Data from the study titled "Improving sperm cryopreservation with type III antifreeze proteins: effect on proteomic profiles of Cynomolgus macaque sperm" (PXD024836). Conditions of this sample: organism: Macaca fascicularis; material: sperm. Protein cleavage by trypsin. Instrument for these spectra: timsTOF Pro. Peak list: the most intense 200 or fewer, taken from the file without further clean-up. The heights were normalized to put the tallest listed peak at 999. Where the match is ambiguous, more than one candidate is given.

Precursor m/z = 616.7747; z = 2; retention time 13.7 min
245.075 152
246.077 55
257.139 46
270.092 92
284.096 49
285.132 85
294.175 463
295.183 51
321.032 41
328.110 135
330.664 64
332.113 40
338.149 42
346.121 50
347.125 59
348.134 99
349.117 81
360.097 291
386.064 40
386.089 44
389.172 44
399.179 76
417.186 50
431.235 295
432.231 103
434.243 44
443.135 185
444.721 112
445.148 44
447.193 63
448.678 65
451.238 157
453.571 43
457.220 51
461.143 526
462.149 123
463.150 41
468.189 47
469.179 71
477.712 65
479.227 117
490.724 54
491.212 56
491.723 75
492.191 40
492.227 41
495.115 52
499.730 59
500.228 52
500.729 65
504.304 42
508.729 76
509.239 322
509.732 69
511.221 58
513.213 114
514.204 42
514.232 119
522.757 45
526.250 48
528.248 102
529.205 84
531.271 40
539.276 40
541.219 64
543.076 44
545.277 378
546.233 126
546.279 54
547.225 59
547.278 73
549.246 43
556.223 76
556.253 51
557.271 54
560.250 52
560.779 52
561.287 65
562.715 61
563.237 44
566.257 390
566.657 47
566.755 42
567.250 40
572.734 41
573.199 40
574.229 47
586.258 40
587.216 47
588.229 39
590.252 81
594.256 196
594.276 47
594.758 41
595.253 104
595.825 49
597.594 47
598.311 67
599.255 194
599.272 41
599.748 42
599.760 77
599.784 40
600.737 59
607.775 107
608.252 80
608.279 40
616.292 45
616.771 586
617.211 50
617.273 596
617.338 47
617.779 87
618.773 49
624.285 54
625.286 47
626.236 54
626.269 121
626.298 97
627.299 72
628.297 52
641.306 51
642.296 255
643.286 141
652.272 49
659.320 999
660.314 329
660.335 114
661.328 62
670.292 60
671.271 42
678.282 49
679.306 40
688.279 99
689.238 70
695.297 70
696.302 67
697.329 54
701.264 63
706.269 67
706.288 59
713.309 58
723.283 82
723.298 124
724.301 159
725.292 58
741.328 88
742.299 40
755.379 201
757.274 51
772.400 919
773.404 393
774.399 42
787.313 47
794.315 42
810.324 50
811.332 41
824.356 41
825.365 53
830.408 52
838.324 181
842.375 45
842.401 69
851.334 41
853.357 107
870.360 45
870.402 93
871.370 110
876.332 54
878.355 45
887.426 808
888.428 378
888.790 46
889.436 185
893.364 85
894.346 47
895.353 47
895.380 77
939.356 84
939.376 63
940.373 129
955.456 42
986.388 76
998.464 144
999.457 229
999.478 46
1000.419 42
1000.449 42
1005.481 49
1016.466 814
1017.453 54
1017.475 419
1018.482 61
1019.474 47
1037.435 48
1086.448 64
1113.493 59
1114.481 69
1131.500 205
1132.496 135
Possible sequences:
* TDEDLNNHFK, confident, 99%
Mods: none | Monoisotopic mass: 1231.5469 Da | Intensity explained: 56% | Cleavages seen: 9 of 9 | Order not shown by the fragments: none
Interpreted peaks: 659.32 is y5, 772.40 is y6, 1016.47 is y8, 887.43 is y7, 617.27 is precursor^2 isotope, 616.77 is precursor^2, 461.14 is b4, 294.18 is y2, 1017.48 is y8 isotope, 773.40 is y6 isotope, 566.26 is y9^2, 545.28 is y4, 888.43 is y7 isotope, 431.24 is y3, 360.10 is int DED, 642.30 is y5-NH3, 999.46 is y8-NH3, 1131.50 is y9, 755.38 is y6-NH3, 443.14 is b4-H2O, 889.44 is y7 2nd isotope, 245.08 is int DE, 998.46 is y8-H2O, 1132.50 is y9 isotope, 328.11 is b3-H2O, 546.23 is a5, 462.15 is b4 isotope, 479.23 is int LNNH, 513.21 is int NNHF, 607.78 is precursor-H2O^2, 528.25 is y4-NH3, 688.28 is b6, 870.40 is y7-NH3, 617.78 is precursor^2 2nd isotope, 285.13 is int HF, 608.25 is precursor-NH3^2, 508.73 is y8^2, 556.22 is b5-H2O, 1114.48 is y9-NH3, 500.73 is y8-H2O^2 2nd isotope, 1086.45 is b9, 939.38 is b8, 1018.48 is y8 2nd isotope, 499.73 is y8-H2O^2, 1113.49 is y9-H2O, 246.08 is int DE isotope, 546.28 is y4 isotope, 500.23 is y8-H2O^2 isotope, 346.12 is b3, 574.23 is b5, 257.14 is int HF-CO, 566.76 is y9^2 isotope, 463.15 is b4 2nd isotope, 608.28 is precursor-H2O^2 isotope